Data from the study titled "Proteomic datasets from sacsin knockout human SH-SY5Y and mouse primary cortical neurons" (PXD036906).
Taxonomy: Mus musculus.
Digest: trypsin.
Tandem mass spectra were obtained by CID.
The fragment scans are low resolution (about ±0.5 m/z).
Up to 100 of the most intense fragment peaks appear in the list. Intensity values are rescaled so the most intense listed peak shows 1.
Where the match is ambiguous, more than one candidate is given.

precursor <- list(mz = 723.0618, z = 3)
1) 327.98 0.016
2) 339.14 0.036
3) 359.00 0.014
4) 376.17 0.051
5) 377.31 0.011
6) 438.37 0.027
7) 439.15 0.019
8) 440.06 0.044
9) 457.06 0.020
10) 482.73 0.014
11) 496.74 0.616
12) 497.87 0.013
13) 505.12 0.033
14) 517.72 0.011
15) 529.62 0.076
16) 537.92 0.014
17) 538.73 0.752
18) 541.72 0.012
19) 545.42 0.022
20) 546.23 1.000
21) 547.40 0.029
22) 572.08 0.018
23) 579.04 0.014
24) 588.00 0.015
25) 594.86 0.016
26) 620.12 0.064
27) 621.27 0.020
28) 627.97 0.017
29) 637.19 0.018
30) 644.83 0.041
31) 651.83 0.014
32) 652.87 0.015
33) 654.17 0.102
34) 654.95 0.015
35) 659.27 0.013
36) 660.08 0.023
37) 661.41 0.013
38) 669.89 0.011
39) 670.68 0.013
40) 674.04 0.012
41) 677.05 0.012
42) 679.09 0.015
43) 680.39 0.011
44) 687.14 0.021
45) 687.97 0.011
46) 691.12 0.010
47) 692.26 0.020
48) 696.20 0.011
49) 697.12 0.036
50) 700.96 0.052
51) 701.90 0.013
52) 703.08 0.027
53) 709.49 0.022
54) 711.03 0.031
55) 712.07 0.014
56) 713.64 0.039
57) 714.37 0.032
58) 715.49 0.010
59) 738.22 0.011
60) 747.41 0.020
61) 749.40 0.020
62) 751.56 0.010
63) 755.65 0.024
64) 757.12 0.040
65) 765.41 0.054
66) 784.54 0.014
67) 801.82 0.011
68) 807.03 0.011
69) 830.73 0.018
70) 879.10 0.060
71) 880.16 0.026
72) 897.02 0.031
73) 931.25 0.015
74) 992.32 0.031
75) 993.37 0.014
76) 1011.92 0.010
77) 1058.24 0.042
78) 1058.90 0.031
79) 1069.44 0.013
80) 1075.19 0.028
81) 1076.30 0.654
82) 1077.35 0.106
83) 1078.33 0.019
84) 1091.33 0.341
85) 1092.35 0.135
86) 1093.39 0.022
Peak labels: 376.17: y1+ +K(tmt), 505.12: y2+ +E, 620.12: y3+ +D, 1076.30: y7+, 538.73: y7++, 644.83: y9++ +LV, 757.12: y11++ +PQ, 654.17: b4+, 992.32: b7+ +PQL, 496.74: b7++, 1091.33: b8+ +V, 546.23: b8++, 377.31: y1+ isotope, 621.27: y3+ isotope, 993.37: b7+ isotope, 1077.35: y7+ isotope, 1092.35: b8+ isotope
Best candidate: (tmt)-PMPVPQLVPETEDEK(tmt) 0.99
Mods: a TMT 6/10/11-plex tag on the N-terminus and a TMT 6/10/11-plex tag on K15 | Formula: C91[13C]8H161N19[15N]2O30S | Theoretical neutral mass: 2166.1648 Da | Explained intensity: 73% | Cleavages seen: 7 of 14 | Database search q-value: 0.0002 | Protein: Cytosolic acyl coenzyme A thioester hydrolase (Acot7, Q91V12) | Precursor neutral mass: 2166.164 Da | Order not fixed by the main ion series: P1-V4, P5-Q6, P9-E12